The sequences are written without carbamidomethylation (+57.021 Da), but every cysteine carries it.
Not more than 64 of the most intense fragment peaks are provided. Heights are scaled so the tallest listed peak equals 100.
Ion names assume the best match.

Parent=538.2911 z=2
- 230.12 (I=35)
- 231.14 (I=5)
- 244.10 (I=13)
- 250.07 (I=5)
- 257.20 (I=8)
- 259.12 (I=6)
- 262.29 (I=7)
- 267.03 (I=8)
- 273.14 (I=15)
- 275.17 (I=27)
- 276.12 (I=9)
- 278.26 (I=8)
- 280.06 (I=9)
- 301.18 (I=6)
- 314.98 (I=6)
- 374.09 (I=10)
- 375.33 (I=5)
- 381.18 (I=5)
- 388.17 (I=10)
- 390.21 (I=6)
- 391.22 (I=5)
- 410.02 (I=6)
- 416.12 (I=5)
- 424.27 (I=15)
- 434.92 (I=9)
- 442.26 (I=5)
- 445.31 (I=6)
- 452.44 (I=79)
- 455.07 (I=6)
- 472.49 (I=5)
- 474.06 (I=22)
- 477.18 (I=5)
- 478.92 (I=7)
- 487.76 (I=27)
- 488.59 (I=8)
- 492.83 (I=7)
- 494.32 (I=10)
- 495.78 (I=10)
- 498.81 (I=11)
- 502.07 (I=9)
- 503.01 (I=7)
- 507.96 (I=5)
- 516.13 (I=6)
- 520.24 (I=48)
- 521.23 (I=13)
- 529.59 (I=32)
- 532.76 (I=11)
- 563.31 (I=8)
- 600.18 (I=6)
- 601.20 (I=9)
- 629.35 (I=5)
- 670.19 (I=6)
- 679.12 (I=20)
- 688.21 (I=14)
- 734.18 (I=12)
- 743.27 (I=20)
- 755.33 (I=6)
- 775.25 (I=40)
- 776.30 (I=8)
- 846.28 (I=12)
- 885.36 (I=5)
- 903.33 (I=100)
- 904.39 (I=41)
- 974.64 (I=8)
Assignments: 275.17 (y2 +KK) | 374.09 (y3 +V) | 445.31 (y4 +A) | 688.21 (y6 +NE) | 775.25 (y7 +S) | 846.28 (y8 +A) | 903.33 (y9 +G) | 452.44 (y9^2+) | 487.76 (y10^2+ +A) | 230.12 (b3 +TAG) | 502.07 (b6 +ASN) | 670.19 (y6-18) | 885.36 (y9-18) | 474.06 (a6) | 388.17 (y7^2+ or b5) | 529.59 (p-18^2+) | 776.30 (y7 13C) | 904.39 (y9 13C)
Proposed sequence: TAGASNEAVKK [99%]
Mods: none
Molecular formula: C44H78N14O17
Calculated mass: 1074.5669 Da
Bond coverage: 9 of 10
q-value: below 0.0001
Source protein: UDP-N-acetylmuramoylalanine--D-glutamate ligase (murD, Q03522)
Organism: Bacillus subtilis

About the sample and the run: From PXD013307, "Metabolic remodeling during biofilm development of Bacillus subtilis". Sample origin: Bacillus subtilis subsp. subtilis NCIB 3610 = ATCC 6051 = DSM 10. Conditions of this sample: strain: NCIB 3610; material: pellicle biofilm cells; time: 28 h. enzyme=trypsin. Method used for fragmentation: HCD. Low-resolution MS/MS; allow 0.5 m/z on fragment masses.